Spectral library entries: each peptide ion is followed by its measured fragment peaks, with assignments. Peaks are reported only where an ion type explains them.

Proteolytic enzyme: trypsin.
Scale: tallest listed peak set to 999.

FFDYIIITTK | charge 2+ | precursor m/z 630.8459
• 120.0806|999 = immonium F
• 267.1494|307 = a(2)
• 295.1443|52 = b(2)
• 349.2083|99 = y(3)
• 392.1823|136 = int DYI
• 410.1718|106 = b(3)
• 462.2888|105 = y(4)
• 505.2660|79 = int DYII
• 575.3776|92 = y(5)
• 688.4588|67 = y(6)
• 851.5247|87 = y(7)
• 966.5487|222 = y(8)
ID confidence: 99%

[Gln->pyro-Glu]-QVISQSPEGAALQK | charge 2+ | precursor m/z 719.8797
• 129.1013|999 = y(1)-H2O
• 275.1691|50 = y(2)
• 303.1301|77 = int SQS
• 388.2578|57 = y(3)
• 393.2102|47 = b(4)-H2O
• 411.2256|78 = b(4)
• 426.1978|40 = int PEGAA
• 459.2954|73 = y(4)
• 539.2828|63 = b(5)
• 587.3549|105 = y(6)
• 626.3079|114 = b(6)
• 813.4476|510 = y(8)
• 882.4575|50 = y(9)-H2O
• 900.4798|402 = y(9)
• 1011.5081|63 = y(10)-NH3
• 1028.5338|42 = y(10)
• 1115.5688|95 = y(11)
ID confidence: 99%

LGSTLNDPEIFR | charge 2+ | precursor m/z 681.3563
• 120.0799|204 = immonium F
• 171.1100|178 = b(2)
• 341.1832|96 = b(4)-H2O
• 435.2687|48 = y(3)
• 661.3661|999 = y(5)
• 776.3962|160 = y(6)
• 873.4061|53 = y(7)-NH3
• 890.4367|464 = y(7)
• 1003.5170|248 = y(8)
• 1104.5625|96 = y(9)
• 1191.5857|64 = y(10)
• 1248.6176|135 = y(11)
ID confidence: 99%

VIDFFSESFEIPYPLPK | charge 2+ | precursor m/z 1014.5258
• 120.0805|209 = immonium F
• 129.1031|57 = y(1)-H2O
• 147.1124|45 = y(1)
• 185.1656|309 = a(2)
• 199.0731|33 = int SE-H2O
• 213.1582|181 = b(2)
• 217.0818|31 = int SE
• 229.1185|38 = int ID
• 235.1074|119 = int FS
• 244.1658|434 = y(2)
• 263.1027|119 = int DF
• 267.1487|52 = int FF-CO
• 295.1433|53 = int FF
• 328.1869|454 = b(3)
• 358.1760|86 = int PYP
• 364.1532|60 = int FSE
• 376.1868|92 = int IDF
• 410.1713|135 = int DFF
• 454.3032|444 = y(4)
• 471.2607|191 = int IPYP
• 475.2507|107 = b(4)
• 617.3682|69 = y(5)
• 714.4181|999 = y(6)
• 827.5038|195 = y(7)
• 838.3958|35 = b(7)
• 956.5479|134 = y(8)
• 1103.6152|170 = y(9)
• 1190.6449|297 = y(10)
• 1319.6825|161 = y(11)
• 1388.7056|36 = y(12)-H2O
• 1406.7220|428 = y(12)
• 1553.7897|205 = y(13)
• 1815.8929|44 = y(15)
ID confidence: 99%

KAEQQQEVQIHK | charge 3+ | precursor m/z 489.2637
• 101.0698|839 = immonium Q
• 200.1413|328 = b(2)
• 266.1607|509 = y(2)-H2O
• 284.1727|999 = y(2)
• 379.2094|251 = int QIH
• 397.2542|252 = y(3)
• 440.2189|395 = b(4)-NH3
• 457.2423|346 = b(4)
• 508.2914|404 = y(4)-NH3
• 525.3117|417 = y(4)
• 568.2695|281 = b(5)-NH3
• 585.3030|384 = b(5)
• 624.3794|694 = y(5)
• 696.3333|247 = b(6)-NH3
• 753.4185|433 = y(6)
ID confidence: 99%

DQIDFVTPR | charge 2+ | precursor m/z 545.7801
• 120.0806|152 = immonium F
• 201.1222|64 = int VT
• 216.1004|51 = a(2)
• 227.0652|155 = b(2)-NH3
• 229.1206|50 = int ID
• 244.0930|728 = b(2)
• 255.1458|95 = y(2)-NH3
• 263.1049|21 = int DF
• 272.1729|98 = y(2)
• 373.2190|150 = y(3)
• 472.2856|211 = y(4)
• 619.3562|496 = y(5)
• 734.3834|999 = y(6)
• 847.4684|742 = y(7)
ID confidence: 99%